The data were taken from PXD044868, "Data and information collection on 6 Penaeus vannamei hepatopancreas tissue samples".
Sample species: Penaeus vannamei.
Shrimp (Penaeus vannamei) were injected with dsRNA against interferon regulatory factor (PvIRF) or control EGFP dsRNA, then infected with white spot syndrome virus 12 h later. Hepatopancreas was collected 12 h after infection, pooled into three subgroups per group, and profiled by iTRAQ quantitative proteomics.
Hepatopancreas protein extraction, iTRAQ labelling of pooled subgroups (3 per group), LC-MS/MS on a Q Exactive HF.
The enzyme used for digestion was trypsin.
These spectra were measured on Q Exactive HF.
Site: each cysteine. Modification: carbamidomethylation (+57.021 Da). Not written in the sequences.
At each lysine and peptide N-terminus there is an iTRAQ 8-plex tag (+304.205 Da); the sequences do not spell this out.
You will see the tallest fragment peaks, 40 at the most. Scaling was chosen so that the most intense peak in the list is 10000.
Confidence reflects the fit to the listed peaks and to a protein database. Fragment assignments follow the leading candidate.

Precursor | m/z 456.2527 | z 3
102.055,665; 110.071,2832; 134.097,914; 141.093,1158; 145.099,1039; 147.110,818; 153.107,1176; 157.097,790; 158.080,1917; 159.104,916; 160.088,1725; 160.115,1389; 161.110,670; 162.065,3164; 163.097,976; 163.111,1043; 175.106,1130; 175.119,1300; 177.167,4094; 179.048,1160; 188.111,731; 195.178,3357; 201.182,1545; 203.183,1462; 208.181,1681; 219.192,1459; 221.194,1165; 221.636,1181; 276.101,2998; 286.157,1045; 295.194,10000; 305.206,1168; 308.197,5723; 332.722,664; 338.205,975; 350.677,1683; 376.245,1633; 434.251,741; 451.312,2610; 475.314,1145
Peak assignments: 175.119 is y1, 434.251 is b1, 286.157 is y2-H2O, 102.055 is Imm-E, 110.071 is Imm-H
Peptide call: ELEHHLER, probability 0.45
Precursor neutral mass: 1365.736 Da